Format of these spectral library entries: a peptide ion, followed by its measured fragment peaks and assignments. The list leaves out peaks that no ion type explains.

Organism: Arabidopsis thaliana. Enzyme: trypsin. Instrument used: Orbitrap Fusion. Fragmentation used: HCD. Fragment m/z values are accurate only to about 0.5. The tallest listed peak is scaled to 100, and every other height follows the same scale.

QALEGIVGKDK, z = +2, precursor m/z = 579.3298
(262.14,18%) y2+
(285.17,7%) a3+
(295.21,7%) b3-H2O+
(296.14,16%) b3-NH3+
(313.20,9%) b3+
(390.20,5%) y3+
(424.24,6%) b4-H2O+
(425.21,6%) b4-NH3+
(447.34,29%) y4+
(448.34,8%) y4+ M+1
(479.90,9%) y9++
(481.22,4%) b5-H2O+
(482.27,12%) b5-NH3+
(483.17,3%) b5-NH3+ M+1
(546.39,44%) y5+
(547.53,7%) y5+ M+1
(570.35,100%) prec-H2O++
(594.28,5%) b6-H2O+
(659.39,9%) y6+
(660.26,3%) y6+ M+1
(693.34,3%) b7-H2O+
(716.38,62%) y7+
(717.31,20%) y7+ M+1
(827.46,7%) y8-H2O+
(845.45,30%) y8+
(846.50,21%) y8+ M+1
(878.47,4%) b9-H2O+
(958.54,34%) y9+
(959.56,22%) y9+ M+1
(994.48,6%) b10-NH3+
(1029.61,9%) y10+
(1030.55,6%) y10+ M+1
Conf.: 0.99

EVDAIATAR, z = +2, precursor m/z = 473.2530
(201.08,57%) a2+
(211.06,17%) b2-H2O+
(229.16,13%) b2+
(246.15,5%) y2+
(344.10,6%) b3+
(347.18,15%) y3+
(397.15,16%) b4-H2O+
(398.10,6%) b4-H2O+ M+1
(401.20,6%) y4-NH3+
(418.31,94%) y4+
(419.38,25%) y4+ M+1
(531.29,42%) y5+
(602.50,32%) y6+
(603.48,15%) y6+ M+1
(717.42,100%) y7+
(718.48,30%) y7+ M+1
(816.50,3%) y8+
Conf.: 0.99

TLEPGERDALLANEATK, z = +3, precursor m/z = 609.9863
(215.16,30%) b2+
(248.17,13%) y2+
(319.22,5%) y3+
(344.23,5%) b3+
(373.80,4%) y7++
(448.24,3%) y4+
(562.26,7%) y5+
(601.41,4%) y11++
(633.37,14%) y6+
(634.22,6%) y6+ M+1
(665.95,2%) y12++
(694.32,7%) y13++
(743.37,100%) y14++
(746.36,15%) y7+
(747.43,3%) y7+ M+1
(798.68,30%) y15-H2O++
(807.79,97%) y15++
(930.50,2%) y9+
Conf.: 0.99

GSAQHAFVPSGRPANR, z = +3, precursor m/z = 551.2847
(427.65,11%) y8++
(437.20,57%) y12+++
(453.21,9%) a5+
(457.30,7%) y4+
(458.27,3%) y4+ M+1
(473.91,21%) y13-H2O+++ or y13-NH3+++
(477.52,12%) y9++
(481.18,3%) b5+
(503.52,10%) y14+++
(532.48,8%) y15+++
(545.71,55%) prec-H2O+++
(586.65,100%) y11++
(655.03,89%) y12++
(699.30,5%) b7+
(719.19,15%) y13++
(798.36,5%) b8+
(799.41,3%) b8+ M+1
(837.46,9%) y8-NH3+
(838.43,4%) y8-NH3+ M+1
(854.49,5%) y8+
Conf.: 0.99

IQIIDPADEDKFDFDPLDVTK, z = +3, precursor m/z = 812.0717
(214.12,17%) a2+
(225.17,22%) b2-NH3+
(242.23,100%) b2+
(248.19,8%) y2+
(347.49,22%) y3+
(355.29,16%) b3+
(462.23,8%) y4+
(618.34,15%) y16+++
(672.48,50%) y6+
(787.57,9%) y7+
(842.43,8%) y14++
(866.58,19%) b8+
(926.38,14%) y16++
(934.42,18%) y8+
(984.37,23%) y17++
(1049.59,17%) y9+
(1096.97,21%) y19++
(1196.54,21%) y10+
(1197.38,16%) y10+ M+1
Conf.: 0.99

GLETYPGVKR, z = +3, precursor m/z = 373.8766
(272.13,3%) a3+
(278.71,49%) y5++
(286.24,9%) y2-NH3+
(303.21,8%) y2+
(402.34,4%) y3+
(459.33,33%) y4+
(460.35,11%) y4+ M+1
(539.32,9%) y5-NH3+
(540.34,3%) y5-NH3+ M+1
(556.38,100%) y5+
(557.35,41%) y5+ M+1
(719.47,12%) y6+
(720.38,6%) y6+ M+1
(820.43,2%) y7+
Conf.: 0.98